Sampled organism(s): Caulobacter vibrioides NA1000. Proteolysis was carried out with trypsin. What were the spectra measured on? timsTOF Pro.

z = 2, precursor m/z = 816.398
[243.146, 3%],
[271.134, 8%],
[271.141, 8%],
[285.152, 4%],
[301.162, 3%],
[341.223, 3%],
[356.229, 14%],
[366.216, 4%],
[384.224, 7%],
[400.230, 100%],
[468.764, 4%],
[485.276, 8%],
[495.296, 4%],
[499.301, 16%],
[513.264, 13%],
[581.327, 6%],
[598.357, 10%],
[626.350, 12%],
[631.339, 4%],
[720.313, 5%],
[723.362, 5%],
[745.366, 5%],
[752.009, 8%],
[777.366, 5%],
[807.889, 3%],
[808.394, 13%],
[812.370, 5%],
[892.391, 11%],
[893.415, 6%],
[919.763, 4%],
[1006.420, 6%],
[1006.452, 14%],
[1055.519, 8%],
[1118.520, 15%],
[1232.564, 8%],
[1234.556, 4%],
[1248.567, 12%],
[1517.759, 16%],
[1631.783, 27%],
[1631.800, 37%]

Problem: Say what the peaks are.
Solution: 400.230 y3+, 499.301 y4+, 745.366 y6+, 892.391 y7+, 1006.452 y8+, 1248.567 y10+, 1517.759 y13+, 271.141 b4+, 384.224 b5+, 513.264 b6+, 626.350 b7+, 1232.564 b12+, 366.216 b5-H2O+, 723.362 b8-NH3+, 243.146 a4+, 356.229 a5+, 485.276 a6+, 598.357 a7+, 807.889 prec-NH3++, 1631.783 prec+

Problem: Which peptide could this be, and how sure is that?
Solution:
  GGVGIELNM(ox)DMVPQR, almost certain

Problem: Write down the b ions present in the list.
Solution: b4, b5, b6, b7 and b12.

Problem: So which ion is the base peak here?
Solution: That peak, m/z 400.230, is y3+: the last 3 residues (PQR), charge 1+.